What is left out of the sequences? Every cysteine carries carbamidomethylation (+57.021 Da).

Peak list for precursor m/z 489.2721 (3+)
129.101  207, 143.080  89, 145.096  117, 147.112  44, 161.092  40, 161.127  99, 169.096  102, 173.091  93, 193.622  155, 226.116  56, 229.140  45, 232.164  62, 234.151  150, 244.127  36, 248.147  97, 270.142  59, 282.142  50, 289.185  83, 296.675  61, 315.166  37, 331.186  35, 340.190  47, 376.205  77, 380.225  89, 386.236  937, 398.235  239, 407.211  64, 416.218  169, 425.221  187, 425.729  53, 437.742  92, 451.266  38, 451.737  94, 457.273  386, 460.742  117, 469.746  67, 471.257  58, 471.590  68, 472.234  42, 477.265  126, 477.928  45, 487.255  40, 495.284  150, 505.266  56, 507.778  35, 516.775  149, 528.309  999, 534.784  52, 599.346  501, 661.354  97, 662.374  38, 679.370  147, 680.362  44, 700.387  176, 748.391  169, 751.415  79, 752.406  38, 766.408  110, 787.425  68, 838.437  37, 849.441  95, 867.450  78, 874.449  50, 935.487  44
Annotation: 787.43 y9, 874.45 y10 +S, 534.78 y12^2 +PP, 398.24 b4, 495.28 b5 +P, 248.15 b5^2, 296.68 b6^2 +P, 679.37 b7 +S, 340.19 b7^2, 380.23 b4-H2O, 661.35 b7-H2O, 331.19 b7-H2O^2
Best match: KPATPPSTAAAPGAKT
Estimated probability: 45%

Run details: The digesting enzyme was trypsin. The spectra come from Orbitrap Exploris 480, and fragmentation was by HCD.